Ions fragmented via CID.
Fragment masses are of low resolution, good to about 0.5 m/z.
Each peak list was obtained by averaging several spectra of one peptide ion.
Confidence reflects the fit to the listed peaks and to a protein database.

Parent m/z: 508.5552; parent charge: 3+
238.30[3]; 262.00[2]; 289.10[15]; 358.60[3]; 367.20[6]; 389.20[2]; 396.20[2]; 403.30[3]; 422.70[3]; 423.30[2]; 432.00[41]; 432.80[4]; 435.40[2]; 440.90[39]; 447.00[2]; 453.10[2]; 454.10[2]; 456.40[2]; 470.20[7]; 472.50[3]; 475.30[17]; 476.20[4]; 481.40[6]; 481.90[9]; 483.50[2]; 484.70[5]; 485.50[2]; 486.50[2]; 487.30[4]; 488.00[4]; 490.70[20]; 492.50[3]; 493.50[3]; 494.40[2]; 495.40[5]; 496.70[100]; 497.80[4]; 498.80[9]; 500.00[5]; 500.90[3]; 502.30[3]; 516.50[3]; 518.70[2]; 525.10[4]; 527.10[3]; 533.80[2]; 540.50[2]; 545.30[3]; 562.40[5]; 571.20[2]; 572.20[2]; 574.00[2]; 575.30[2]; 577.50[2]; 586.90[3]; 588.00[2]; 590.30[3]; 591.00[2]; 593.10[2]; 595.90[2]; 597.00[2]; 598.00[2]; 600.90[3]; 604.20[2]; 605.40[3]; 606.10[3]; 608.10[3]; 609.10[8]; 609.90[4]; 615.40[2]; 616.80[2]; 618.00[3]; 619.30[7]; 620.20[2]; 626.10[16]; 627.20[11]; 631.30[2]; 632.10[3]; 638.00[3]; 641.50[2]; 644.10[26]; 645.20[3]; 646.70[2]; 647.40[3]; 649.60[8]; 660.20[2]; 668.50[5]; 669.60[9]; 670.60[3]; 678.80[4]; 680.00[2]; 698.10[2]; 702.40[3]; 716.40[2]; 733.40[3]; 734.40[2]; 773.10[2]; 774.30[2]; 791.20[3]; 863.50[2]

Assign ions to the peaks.
289.10 [y3 +GGR] | 475.30 [y4 +W] | 619.30 [y6 +GS] | 733.40 [y7 +N] | 440.90 [y8^2 +F] | 490.70 [y9^2 +V] | 644.10 [b6] | 481.90 [b9^2 +FNG] | 626.10 [b6-H2O] | 476.20 [y4 isotope] | 620.20 [y6 isotope] | 645.20 [b6 isotope]

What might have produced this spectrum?
EDNEGVFNGSWGGR
Assignment confidence: 0.99

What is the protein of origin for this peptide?
Alpha-aminoadipic semialdehyde dehydrogenase (Aldh7a1, Q64057), residues 49 to 62.

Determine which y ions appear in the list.
y3, y4, y6, y7, y8 and y9.